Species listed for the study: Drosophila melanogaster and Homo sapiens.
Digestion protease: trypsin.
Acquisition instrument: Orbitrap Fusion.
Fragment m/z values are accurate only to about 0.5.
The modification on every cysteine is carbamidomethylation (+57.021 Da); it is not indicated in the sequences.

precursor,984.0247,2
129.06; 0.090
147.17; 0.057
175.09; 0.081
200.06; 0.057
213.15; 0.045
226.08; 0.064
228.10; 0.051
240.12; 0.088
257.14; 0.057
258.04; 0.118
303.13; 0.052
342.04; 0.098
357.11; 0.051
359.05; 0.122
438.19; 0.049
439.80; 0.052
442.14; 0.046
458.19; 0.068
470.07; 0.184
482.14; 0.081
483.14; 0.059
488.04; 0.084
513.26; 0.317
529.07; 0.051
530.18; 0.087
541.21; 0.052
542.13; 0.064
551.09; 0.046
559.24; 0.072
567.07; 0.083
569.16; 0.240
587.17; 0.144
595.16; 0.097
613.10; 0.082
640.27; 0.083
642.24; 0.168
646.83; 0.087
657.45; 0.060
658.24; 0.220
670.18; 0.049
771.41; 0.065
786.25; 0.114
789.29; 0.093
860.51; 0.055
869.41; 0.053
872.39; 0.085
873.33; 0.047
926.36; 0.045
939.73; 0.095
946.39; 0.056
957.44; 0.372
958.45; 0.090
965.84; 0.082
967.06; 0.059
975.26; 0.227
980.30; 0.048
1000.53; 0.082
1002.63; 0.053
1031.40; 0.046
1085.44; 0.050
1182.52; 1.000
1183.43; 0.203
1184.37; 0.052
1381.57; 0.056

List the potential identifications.
QQQNLQNLQTLQNLQR
Confidence: 0.99

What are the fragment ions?
175.09 (y1), 240.12 (b2-NH3), 257.14 (b2), 303.13 (y2), 357.11 (a3), 482.14 (b4-NH3), 513.26 (y4-NH3), 530.18 (y4), 595.16 (b5-NH3), 640.27 (y5-H2O), 658.24 (y5), 771.41 (y6), 872.39 (y7), 873.33 (y7 isotope), 975.26 (precursor-H2O^2+), 1000.53 (y8)